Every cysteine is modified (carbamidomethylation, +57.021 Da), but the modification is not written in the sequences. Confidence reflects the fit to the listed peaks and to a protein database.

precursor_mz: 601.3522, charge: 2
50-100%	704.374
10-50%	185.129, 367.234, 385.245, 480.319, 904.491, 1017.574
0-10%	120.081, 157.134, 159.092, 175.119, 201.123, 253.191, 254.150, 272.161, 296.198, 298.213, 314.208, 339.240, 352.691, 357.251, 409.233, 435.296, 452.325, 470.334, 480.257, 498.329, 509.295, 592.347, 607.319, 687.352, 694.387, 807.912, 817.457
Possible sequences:
1) ALLSIPGFVER (confidence 0.99)
Modifications: none
Calculated mass: 1200.6867 Da
Precursor error: +2.7 ppm
Bonds covered: 6 of 10
Protein's organism: Homo sapiens
Precursor neutral mass: 1200.690 Da
Fragment assignments:
Imm-F	120.08
a(2)	157.13
y(1)	175.12
b(2)	185.13
int LS	201.12
int LLS-H2O	296.20
b(3)	298.21
int LLS	314.21
y(6)++	352.69
a(4)	357.25
b(4)-H2O	367.23
b(4)	385.25
y(7)++	409.23
a(5)	470.33
b(5)-H2O	480.32
b(5)	498.33
y(9)++	509.30
precursor-H2O++	592.35
y(5)	607.32
y(6)-NH3	687.35
y(6)	704.37
y(7)	817.46
y(8)	904.49
y(9)	1017.57

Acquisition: Material from Homo sapiens was analysed. MS2 fragmentation method: HCD.